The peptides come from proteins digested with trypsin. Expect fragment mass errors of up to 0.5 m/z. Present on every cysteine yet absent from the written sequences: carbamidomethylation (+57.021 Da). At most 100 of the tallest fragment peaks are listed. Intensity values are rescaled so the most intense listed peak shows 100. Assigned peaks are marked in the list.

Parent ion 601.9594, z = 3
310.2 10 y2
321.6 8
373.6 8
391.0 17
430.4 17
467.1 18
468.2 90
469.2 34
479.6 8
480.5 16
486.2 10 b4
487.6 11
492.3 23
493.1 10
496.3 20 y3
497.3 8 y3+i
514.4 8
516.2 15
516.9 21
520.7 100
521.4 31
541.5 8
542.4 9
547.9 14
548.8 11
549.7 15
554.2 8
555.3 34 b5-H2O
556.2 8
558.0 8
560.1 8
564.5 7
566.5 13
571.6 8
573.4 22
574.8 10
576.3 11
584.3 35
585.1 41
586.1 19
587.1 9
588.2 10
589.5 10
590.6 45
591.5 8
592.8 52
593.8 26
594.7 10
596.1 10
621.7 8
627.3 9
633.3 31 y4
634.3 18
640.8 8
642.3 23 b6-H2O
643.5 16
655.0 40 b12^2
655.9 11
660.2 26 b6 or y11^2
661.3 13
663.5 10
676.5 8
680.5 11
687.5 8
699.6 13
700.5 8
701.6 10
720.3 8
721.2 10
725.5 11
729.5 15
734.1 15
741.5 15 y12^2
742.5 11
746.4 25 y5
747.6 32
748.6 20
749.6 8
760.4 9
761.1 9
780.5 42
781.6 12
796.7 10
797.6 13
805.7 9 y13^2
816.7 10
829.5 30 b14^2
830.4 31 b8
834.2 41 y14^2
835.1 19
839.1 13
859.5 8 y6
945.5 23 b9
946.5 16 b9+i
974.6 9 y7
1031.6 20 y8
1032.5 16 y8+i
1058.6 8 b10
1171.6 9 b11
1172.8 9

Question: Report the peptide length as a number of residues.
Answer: A total of 15 residues.

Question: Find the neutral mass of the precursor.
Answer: The m/z less the proton mass (1.00728), all multiplied by 3, is 1802.856 Da.

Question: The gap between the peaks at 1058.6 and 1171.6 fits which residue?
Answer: The gap amounts to 113.0; the matching residue is leucine or isoleucine (L/I) at residue mass 113.1.

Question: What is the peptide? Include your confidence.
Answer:
#1 HGQYSSLGDLLHWYK (0.99)